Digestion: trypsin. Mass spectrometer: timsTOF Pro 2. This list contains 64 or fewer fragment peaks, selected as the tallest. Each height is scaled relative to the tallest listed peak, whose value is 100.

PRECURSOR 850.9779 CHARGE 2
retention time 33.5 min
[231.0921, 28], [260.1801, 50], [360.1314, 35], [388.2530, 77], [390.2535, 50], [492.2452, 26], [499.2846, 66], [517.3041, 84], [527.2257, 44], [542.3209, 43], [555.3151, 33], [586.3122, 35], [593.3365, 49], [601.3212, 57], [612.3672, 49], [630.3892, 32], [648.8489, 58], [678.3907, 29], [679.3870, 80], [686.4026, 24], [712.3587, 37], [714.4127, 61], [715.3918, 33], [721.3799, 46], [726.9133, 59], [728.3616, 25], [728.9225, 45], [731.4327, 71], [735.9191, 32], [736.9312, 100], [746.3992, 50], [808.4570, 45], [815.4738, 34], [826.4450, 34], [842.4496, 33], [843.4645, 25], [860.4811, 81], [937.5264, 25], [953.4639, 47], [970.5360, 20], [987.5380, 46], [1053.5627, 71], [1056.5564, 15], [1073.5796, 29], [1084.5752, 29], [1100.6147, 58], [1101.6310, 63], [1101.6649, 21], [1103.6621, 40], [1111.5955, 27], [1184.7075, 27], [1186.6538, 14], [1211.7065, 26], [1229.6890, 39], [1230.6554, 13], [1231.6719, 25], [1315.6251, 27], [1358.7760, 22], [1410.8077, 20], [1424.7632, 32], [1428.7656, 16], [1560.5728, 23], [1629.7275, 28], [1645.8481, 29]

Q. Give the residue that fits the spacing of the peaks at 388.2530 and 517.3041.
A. Peak-to-peak difference 129.0511; matches glutamate (E), residue mass 129.0426.

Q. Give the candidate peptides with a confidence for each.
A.
1. TELKELQQTLEQLK: 0.99

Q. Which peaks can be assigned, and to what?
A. y3 = 388.2530, y4 = 517.3041, y5 = 630.3892, y6 = 731.4327, y8 = 987.5380, y9 = 1100.6147, y10 = 1229.6890, y11(2+) = 679.3870, y12(2+) = 735.9191, b5 = 601.3212, b6 = 714.4127, b7 = 842.4496, b8 = 970.5360, b12(2+) = 721.3799, y4-18 = 499.2846, y5-18 = 612.3672, y12-18(2+) = 726.9133, b9-18 = 1053.5627, b11-17(2+) = 648.8489

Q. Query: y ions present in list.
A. y3, y4, y5, y6, y8, y9, y10, y11 and y12.

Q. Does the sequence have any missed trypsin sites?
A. Missed after K4; count 1.

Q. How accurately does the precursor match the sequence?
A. Referenced to the computed m/z of 850.9751, the error is +3.3 ppm.